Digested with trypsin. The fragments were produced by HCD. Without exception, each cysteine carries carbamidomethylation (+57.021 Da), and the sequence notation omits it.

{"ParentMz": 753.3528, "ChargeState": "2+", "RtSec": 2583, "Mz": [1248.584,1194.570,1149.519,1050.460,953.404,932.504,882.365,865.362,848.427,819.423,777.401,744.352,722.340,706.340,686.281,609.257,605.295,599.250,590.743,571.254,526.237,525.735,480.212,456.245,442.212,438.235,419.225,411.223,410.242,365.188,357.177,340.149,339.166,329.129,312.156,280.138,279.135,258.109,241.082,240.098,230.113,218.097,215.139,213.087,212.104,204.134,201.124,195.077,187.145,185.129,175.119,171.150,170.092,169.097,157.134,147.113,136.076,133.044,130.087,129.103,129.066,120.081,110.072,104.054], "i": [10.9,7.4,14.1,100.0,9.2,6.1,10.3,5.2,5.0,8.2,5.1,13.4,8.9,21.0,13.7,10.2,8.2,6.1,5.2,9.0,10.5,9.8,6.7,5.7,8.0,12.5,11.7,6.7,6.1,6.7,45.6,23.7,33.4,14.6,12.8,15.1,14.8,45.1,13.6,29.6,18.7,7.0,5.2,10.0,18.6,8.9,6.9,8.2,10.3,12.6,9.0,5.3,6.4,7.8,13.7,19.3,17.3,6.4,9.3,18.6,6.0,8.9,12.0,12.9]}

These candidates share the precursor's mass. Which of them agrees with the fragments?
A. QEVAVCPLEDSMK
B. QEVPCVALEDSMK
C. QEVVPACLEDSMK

Option C.

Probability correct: 99%
Assigned peaks: 1050.460 is y9, 357.177 is b3, 258.109 is b2, 339.166 is b3-H2O, 240.098 is b2-H2O, 340.149 is b3-NH3, 147.113 is y1, 230.113 is a2, 129.103 is y1-H2O, 329.129 is int PAC, 1149.519 is y10, 686.281 is int PACLED, 241.082 is b2-NH3, 744.352 is precursor-H2O 2+, 104.054 is M immonium, 438.235 is b4-H2O, 1248.584 is y11, 526.237 is y9 2+ 13C, 882.365 is y7, 609.257 is y5, 525.735 is y9 2+, 130.087 is y1-NH3, 953.404 is y8, 571.254 is int PACLE, 722.340 is y6, 442.212 is int PACL, 169.097 is int PA, 365.188 is y3, 480.212 is y4, 133.044 is C(cam) immonium, 456.245 is b4